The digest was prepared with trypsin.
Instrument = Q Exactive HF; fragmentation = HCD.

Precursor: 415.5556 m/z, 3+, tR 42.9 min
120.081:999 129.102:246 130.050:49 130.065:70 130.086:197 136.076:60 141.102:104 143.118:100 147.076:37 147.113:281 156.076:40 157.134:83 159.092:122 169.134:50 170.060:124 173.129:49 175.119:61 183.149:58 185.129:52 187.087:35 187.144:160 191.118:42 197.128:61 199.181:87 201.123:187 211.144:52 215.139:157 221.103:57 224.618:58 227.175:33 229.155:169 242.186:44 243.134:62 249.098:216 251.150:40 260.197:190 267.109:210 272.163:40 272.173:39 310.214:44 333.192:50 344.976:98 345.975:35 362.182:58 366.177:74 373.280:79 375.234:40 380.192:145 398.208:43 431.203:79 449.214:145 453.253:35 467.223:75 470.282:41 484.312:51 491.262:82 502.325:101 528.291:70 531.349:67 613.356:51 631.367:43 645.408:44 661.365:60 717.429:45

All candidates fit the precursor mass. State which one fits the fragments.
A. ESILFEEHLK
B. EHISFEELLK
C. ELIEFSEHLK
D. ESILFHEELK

Option B: EHISFEELLK. Matching the b and y ions to the spectrum gives 2 for A, 9 for B, 3 for C and 2 for D.

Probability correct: 99%
Peak identities:
147.113	y1+
260.197	y2+
373.280	y3+
187.144	y3++
502.325	y4+
631.367	y5+
267.109	b2+
380.192	b3+
467.223	b4+
129.102	y1-H2O+
130.086	y1-NH3+
242.186	y2-H2O+
484.312	y4-H2O+
613.356	y5-H2O+
249.098	b2-H2O+
362.182	b3-H2O+
449.214	b4-H2O+
173.129	internal-IS-CO
199.181	internal-LL-CO
201.123	internal-IS
215.139	internal-EL-CO
227.175	internal-LL
243.134	internal-EL
251.150	internal-HI
120.081	imm F